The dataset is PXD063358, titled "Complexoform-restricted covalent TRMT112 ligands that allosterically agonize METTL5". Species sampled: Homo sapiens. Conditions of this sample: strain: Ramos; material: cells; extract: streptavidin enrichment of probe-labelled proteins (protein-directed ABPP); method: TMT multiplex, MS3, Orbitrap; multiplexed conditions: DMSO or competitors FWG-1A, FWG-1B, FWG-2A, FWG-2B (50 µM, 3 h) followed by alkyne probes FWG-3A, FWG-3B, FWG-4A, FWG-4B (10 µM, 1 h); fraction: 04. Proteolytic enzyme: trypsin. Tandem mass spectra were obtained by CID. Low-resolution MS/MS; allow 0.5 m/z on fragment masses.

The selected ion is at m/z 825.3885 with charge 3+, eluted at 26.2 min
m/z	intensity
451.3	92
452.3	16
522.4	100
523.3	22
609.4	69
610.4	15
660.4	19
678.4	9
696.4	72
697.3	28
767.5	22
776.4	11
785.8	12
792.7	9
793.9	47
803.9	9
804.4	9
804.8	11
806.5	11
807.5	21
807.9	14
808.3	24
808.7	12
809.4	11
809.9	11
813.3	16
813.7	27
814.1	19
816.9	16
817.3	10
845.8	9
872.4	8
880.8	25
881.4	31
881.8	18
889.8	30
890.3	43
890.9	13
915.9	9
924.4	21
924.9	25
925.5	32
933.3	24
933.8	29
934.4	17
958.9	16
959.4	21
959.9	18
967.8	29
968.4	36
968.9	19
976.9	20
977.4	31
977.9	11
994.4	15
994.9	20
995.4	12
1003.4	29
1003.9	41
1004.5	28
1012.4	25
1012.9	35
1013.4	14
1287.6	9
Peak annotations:
y1 +K(+304.21)	451.3
y2 +A	522.4
y3 +S	609.4
y4 +S	696.4
y5 +A	767.5
y7 +TG	925.5
b13	1287.6
b18++	890.3
b19++ +S	933.3
b20++ +S	977.4
b21++ +A	1012.9
y4-H2O	678.4
y6-H2O	806.5
y6-NH3	807.5
b16-H2O++	816.9
y1 iso1	452.3
y2 iso1	523.3
y3 iso1	610.4
y4 iso1	697.3
Rank 1: TEGTAHSSNTSDVDFTGASSAK(+304.21)
How sure: very likely, 90%
PTMs: a TMTpro tag on K22; Calculated mass: 2473.1529 Da; Intensity explained: 44%; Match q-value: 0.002; Observed mass: 2473.144 Da